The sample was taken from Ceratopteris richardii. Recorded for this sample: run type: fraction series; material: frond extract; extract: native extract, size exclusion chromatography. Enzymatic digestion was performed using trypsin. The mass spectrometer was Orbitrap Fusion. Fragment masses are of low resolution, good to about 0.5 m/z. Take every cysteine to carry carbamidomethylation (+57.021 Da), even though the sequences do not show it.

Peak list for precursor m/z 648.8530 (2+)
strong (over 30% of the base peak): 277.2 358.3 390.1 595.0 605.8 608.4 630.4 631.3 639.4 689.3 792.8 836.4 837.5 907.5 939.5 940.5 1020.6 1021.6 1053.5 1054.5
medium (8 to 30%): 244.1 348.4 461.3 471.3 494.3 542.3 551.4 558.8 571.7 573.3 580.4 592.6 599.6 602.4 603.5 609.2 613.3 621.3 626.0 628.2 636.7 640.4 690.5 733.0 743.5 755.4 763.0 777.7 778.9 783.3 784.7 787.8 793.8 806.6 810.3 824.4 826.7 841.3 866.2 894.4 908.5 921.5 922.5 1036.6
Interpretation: FELAFFALNPK
Conf.: confident
PTMs: none
Chemical formula: C65H93N13O15
Calculated monoisotopic mass: 1295.6914 Da
Share of listed intensity explained: 55%
Bonds covered: 8 of 10
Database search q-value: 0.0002
Source protein: argininosuccinate synthase (KP509_16G053400, A0A8T2T0D4)
Location: 225-235
Residues whose order the peaks leave open: F1-E2, P10-K11
Interpreted peaks:
939.5,b8
689.3,y6
1020.6,y9
836.4,y7
358.3,y3
907.5,y8
837.5,y7 13C
1021.6,y9 13C
1053.5,b9
608.4,b5
390.1,b3
940.5,b8 13C
277.2,b2
1054.5,b9 13C
461.3,b4
471.3,y4
755.4,b6
542.3,y5
690.5,y6 13C
244.1,y2
908.5,y8 13C
1036.6,b9-17
921.5,b8-18